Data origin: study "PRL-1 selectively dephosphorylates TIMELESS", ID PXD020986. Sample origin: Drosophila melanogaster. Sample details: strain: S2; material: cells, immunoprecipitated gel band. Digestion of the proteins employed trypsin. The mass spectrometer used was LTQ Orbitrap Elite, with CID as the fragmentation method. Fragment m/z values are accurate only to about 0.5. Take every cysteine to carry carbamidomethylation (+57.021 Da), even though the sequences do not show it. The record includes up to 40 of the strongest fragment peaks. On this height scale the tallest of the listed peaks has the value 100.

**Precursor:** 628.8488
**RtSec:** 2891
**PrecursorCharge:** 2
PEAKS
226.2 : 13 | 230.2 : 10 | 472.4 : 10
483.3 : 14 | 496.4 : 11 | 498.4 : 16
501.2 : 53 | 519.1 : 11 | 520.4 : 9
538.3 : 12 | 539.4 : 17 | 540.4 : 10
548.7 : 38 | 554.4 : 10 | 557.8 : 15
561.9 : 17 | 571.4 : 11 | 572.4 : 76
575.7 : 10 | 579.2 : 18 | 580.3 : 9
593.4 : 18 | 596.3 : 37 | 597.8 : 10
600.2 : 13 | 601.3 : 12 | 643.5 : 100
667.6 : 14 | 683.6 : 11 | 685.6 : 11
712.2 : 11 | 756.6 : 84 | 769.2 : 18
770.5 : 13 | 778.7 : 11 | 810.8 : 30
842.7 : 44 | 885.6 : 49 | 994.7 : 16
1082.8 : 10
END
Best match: AATQEIAANVLR (near certain, 99%)
Modifications: none; Explained intensity: 52%; Bond coverage: 6 of 11; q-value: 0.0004; Measured neutral mass: 1255.683 Da; Residues the ladder does not order: A2-Q4, A8-L11
Interpreted peaks: 226.2 is b3-H2O+, 483.3 is b5-H2O+, 501.2 is b5+ or y4+, 554.4 is y5-H2O+, 572.4 is y5+, 593.4 is y11++, 596.3 is b6-H2O+, 643.5 is y6+, 756.6 is y7+, 885.6 is y8+, 1082.8 is b11+